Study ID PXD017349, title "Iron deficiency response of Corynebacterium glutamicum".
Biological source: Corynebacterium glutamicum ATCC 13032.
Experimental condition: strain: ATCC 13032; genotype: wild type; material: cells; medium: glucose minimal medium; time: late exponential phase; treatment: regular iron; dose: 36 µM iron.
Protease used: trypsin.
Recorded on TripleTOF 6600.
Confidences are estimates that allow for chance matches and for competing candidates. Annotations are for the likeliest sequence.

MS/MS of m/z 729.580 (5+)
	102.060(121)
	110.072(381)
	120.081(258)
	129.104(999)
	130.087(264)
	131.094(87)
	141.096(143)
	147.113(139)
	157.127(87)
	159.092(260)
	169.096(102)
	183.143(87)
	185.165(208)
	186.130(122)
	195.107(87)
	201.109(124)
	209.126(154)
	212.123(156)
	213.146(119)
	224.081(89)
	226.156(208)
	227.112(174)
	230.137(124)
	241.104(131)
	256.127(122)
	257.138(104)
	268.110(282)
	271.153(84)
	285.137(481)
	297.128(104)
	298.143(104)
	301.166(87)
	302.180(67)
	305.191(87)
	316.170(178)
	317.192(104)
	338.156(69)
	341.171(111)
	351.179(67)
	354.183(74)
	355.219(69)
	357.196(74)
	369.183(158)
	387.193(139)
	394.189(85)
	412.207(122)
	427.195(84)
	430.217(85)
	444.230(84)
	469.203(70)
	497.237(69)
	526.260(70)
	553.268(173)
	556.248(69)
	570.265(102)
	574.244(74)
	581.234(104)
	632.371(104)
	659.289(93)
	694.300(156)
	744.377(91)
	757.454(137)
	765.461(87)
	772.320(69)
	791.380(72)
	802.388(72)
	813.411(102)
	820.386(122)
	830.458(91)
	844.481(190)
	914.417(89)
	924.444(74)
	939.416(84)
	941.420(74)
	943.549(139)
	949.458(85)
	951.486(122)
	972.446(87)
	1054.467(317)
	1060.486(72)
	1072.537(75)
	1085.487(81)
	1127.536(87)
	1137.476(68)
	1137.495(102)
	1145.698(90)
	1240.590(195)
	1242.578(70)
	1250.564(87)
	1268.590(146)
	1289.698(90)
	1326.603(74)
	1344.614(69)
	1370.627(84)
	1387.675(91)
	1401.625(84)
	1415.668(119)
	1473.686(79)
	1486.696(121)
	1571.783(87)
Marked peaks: 110.07 -> immonium H, 120.08 -> immonium F, 130.09 -> y1-NH3+, 147.11 -> y1+, 159.09 -> immonium W, 209.13 -> b2-NH3+, 226.16 -> b2+, 632.37 -> y6+, 951.49 -> b8+, 1289.70 -> b11-H2O+, 1571.78 -> y14-NH3+
Best match: KPKPEGQWKIDGTEPLNHAEEIKQEEPAFAVK (about even)
Neutral mass: 3642.864 Da